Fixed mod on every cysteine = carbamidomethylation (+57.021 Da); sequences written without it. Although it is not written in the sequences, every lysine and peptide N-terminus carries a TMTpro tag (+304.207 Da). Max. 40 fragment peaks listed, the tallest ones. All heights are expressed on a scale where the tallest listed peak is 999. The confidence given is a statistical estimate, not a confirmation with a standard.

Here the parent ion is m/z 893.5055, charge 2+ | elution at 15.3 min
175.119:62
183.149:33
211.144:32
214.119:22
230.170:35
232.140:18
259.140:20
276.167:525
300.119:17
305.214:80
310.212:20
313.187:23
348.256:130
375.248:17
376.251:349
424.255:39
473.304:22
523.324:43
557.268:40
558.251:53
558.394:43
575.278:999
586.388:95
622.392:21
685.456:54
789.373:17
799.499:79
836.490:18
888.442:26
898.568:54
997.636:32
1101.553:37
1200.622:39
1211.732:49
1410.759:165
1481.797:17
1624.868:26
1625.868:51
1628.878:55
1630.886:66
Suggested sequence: APIVNVVVDPSDTR (prob. 0.99)
Mods: only the fixed ones | Elemental formula: C72[13C]7H133N19[15N]2O25 | Error: +0.4 ppm | Source protein: Non-SMC condensin I complex, subunit G (Ncapg, E9PWG6) | Observed mass: 1784.996 Da | Order not shown by the fragments: V8-D9, P10-D12
Assignments:
m/z 175.119: y1
m/z 183.149: internal-PI-CO
m/z 211.144: internal-PI
m/z 214.119: internal-VN
m/z 259.140: y2-NH3
m/z 276.167: y2
m/z 300.119: internal-DPS
m/z 305.214: tag ion
m/z 310.212: internal-PIV
m/z 313.187: internal-VNV
m/z 348.256: a1
m/z 376.251: b1
m/z 424.255: internal-PIVN
m/z 473.304: b2
m/z 523.324: internal-PIVNV
m/z 557.268: y5-H2O
m/z 558.251: y5-NH3
m/z 558.394: a3
m/z 575.278: y5
m/z 586.388: b3
m/z 622.392: internal-PIVNVV
m/z 685.456: b4
m/z 789.373: y7
m/z 799.499: b5
m/z 888.442: y8
m/z 898.568: b6
m/z 997.636: b7
m/z 1101.553: y10
m/z 1200.622: y11
m/z 1211.732: b9
m/z 1410.759: y13

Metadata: Taxon: Mus musculus. Sample conditions: material: hematopoietic progenitor cells; extract: total proteome; mixed genotypes: Csnk1a1 wild type, heterozygous floxed, haploinsufficient, E98V mutant; fraction: 28. Cleaved with trypsin. Acquisition details: instrument Orbitrap Exploris 480, fragmentation HCD.